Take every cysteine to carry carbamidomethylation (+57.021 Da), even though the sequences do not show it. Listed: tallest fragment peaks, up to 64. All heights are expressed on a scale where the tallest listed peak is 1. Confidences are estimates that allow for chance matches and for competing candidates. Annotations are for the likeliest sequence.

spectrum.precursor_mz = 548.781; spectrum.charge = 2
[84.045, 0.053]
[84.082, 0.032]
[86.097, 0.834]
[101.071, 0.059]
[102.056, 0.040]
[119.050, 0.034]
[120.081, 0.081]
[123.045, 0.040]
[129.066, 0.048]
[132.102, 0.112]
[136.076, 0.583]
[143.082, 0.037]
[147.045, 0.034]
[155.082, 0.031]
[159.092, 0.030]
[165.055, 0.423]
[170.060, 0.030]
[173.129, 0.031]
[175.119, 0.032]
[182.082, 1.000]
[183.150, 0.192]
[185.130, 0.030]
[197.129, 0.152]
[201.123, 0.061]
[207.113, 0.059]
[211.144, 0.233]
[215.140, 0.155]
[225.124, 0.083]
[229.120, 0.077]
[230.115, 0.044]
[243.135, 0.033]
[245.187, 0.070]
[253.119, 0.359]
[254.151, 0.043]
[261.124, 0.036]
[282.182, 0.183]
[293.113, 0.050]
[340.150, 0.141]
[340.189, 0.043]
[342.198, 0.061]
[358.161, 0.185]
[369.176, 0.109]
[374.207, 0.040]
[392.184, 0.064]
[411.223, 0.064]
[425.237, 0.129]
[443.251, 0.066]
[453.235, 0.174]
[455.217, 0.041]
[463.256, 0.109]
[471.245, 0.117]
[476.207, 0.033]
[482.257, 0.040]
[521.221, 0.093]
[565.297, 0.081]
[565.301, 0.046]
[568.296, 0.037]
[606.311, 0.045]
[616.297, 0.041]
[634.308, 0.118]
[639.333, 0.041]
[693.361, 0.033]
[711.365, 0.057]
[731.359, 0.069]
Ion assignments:
84.045	E-18 immonium
86.097	L/I immonium
102.056	a1
136.076	Y immonium
182.082	y1
183.150	internal PL-28
185.130	internal LA
201.123	internal ID-28
211.144	internal PL
215.140	a2
225.124	b2-18
229.120	internal ID
243.135	b2
253.119	y2
261.124	internal YP
282.182	internal PLA
340.150	b3-18
358.161	b3
374.207	internal LYP
392.184	internal DLY
443.251	a4
453.235	b4-18
463.256	y4
471.245	b4
606.311	a5
616.297	b5-18
634.308	b5
731.359	b6
Likeliest peptide: EIDLYPLAY
How sure: 99%
Mods: none | Elemental formula: C53H77N9O16 | Monoisotopic mass: 1095.5488 Da | Share of listed intensity explained: 68% | Bonds covered: 7 of 8 | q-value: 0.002 | Protein match: Coatomer subunit alpha (SMACR_03535, A0A8S8ZZB5) | Position in protein: 763-771 | Taxon: Sordaria macrospora | Termini: one end was not made by the enzyme | Order taken from the database: E1-I2

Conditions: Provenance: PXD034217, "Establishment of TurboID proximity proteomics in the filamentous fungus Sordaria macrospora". The sample under study is from Sordaria macrospora. Conditions of this sample: material: mycelium; medium: Sordaria Westergaard's medium with 50 nM biotin and 40 mg/L arginine; time: 4 days growth; treatment: biotin boost 10 µM, 30 min; extract: biotin affinity purification (Strep-Tactin). The enzyme used for digestion was trypsin. Data were collected on Q Exactive HF. Fragment peaks have been charge-reduced to 1+ wherever their charge could be determined.